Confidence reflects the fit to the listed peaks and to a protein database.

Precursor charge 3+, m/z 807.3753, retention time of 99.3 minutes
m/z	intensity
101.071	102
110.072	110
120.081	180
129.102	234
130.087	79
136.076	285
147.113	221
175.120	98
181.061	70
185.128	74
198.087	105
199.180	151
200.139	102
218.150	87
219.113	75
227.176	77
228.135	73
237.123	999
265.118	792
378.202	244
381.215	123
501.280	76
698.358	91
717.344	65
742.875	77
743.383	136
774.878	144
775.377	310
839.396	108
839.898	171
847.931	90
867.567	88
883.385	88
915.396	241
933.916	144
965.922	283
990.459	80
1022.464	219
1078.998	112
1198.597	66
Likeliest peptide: TYILTC[Trioxidation]EHDVLRDDGIM[Oxidation]YAK [outside chance]
Neutral mass: 2419.104 Da
Peak identities: [(147.113, "y1"), (218.150, "y2"), (381.215, "y3"), (698.358, "y6"), (774.878, "y13++"), (839.396, "y14++"), (265.118, "b2"), (378.202, "b3"), (129.102, "y1-H2O"), (130.087, "y1-NH3"), (200.139, "y2-H2O"), (742.875, "y13-CH4SO++"), (237.123, "a2"), (199.180, "IL-CO internal"), (227.176, "IL internal"), (110.072, "imm(H)"), (136.076, "imm(Y)"), (743.383, "y13-CH4SO++ 13C"), (839.898, "y14++ 13C")]

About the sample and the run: Sampled organism(s): Mus musculus. Experimental condition: genotype: wild type; material: forebrain; extract: integral membrane fraction (carbonate-extracted); time: adult. Digestion enzyme: trypsin.